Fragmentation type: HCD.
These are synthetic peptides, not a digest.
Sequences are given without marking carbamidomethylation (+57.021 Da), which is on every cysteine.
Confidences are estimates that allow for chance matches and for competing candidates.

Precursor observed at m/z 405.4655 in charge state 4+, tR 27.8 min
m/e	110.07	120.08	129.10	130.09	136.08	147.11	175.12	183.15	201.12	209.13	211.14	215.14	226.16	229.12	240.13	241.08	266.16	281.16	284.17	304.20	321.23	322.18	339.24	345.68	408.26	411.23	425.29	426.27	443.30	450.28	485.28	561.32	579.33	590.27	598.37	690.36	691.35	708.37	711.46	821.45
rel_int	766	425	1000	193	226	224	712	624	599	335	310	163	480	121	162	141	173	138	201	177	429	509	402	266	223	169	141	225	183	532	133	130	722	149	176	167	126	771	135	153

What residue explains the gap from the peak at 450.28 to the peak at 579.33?
Gap 129.05: glutamate (E), residue mass 129.04.

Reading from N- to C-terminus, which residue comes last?
The residue is arginine (R).

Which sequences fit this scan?
1. KPLSQEDLEEKFR: 99%

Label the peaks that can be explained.
y5 708.37, y4 579.33, y1 175.12, int. PL-CO 183.15, int. LS 201.12, y3 450.28, y2 322.18, b2 226.16, b3-H2O 321.23, immonium F 120.08, b3 339.24, b2-NH3 209.13, int. PL 211.14, y5-H2O++ 345.68, b4 426.27, b4-H2O 408.26, y6++ 411.23, y5-H2O 690.36, y6 821.45, y4-H2O++ 281.16, y4-H2O 561.32, int. DL 229.12